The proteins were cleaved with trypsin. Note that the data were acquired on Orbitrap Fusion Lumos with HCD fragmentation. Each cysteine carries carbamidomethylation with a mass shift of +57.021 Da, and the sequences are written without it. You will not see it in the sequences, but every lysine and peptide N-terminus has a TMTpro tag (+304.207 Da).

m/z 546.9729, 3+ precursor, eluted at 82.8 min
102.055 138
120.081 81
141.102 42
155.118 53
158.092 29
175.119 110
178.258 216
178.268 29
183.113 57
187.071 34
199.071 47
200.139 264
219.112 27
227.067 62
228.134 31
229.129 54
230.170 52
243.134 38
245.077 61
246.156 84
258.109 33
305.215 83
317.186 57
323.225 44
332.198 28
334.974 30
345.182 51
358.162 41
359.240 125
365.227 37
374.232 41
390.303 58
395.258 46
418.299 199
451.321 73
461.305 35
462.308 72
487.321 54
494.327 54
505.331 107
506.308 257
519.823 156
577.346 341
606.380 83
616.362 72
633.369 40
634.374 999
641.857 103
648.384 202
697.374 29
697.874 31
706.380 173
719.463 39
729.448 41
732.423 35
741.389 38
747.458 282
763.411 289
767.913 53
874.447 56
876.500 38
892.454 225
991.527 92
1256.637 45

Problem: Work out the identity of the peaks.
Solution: 175.119 y1+, 246.156 y2+, 359.240 y3+, 506.308 y4+, 577.346 y5+, 648.384 y6+, 763.411 y7+, 892.454 y8+, 418.299 b1+, 505.331 b2+, 634.374 b3+, 747.458 b4+, 876.500 b5+, 991.527 b6+, 158.092 y1-NH3+, 229.129 y2-NH3+, 874.447 y8-H2O+, 487.321 b2-H2O+, 616.362 b3-H2O+, 729.448 b4-H2O+, 390.303 a1+, 606.380 a3+, 719.463 a4+, 187.071 internal-DA, 219.112 internal-AF, 227.067 internal-ED-H2O, 243.134 internal-EI, 245.077 internal-ED, 258.109 internal-DAA, 332.198 internal-AFL, 358.162 internal-IED, 102.055 E immonium, 120.081 F immonium, 305.215 intact tag

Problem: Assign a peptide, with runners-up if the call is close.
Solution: ISEIEDAAFLAR
Match probability: 99%

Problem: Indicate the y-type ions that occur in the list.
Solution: y1, y2, y3, y4, y5, y6, y7 and y8.

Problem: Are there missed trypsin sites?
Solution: It has none.